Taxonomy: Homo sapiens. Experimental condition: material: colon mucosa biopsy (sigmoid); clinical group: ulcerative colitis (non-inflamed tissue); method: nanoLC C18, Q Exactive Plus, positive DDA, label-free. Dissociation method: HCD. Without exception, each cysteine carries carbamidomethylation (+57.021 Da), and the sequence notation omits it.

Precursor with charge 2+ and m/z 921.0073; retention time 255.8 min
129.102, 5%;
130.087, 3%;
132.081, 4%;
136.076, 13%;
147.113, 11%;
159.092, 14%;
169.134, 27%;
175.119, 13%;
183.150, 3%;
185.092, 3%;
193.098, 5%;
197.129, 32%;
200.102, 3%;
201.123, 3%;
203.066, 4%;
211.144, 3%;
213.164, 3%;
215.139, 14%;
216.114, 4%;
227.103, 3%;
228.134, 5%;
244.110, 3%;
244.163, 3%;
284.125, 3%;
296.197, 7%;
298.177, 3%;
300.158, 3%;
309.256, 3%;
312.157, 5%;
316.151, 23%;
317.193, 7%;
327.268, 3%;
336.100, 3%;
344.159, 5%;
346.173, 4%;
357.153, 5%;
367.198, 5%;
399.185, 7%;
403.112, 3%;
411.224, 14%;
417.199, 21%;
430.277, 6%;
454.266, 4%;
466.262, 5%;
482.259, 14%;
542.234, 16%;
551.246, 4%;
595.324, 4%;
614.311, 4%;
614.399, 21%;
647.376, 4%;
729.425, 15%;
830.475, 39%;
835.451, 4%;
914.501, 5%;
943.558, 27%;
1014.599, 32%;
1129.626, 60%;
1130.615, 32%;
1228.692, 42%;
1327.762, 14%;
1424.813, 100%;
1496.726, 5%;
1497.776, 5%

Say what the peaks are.
175.12: y(1)
317.19: y(3)
430.28: y(4)
614.40: y(6)
729.43: y(7)
830.48: y(8)
943.56: y(9)
1014.60: y(10)
1129.63: y(11)
1228.69: y(12)
1327.76: y(13)
1424.81: y(14)
203.07: b(2)
316.15: b(3)
417.20: b(4)
399.19: b(4)-H2O
169.13: internal-PV-CO
197.13: internal-PV
215.14: internal-LT
296.20: internal-PVV
298.18: internal-TPV
300.16: internal-DAI
411.22: internal-PVVD
482.26: internal-PVVDA

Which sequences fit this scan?
SDLTPVVDAITDALLAAR 0.99

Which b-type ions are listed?
b2, b3 and b4.

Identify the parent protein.
11-beta-hydroxysteroid dehydrogenase type 2 (HSD11B2, P80365), residues 316 to 333.

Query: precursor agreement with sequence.
The deviation from the calculated m/z of 921.0044 is +3.2 ppm.

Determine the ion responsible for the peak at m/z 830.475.
The peak at m/z 830.475 is the ion y(8), which here means the last 8 residues (TDALLAAR), charge 1+.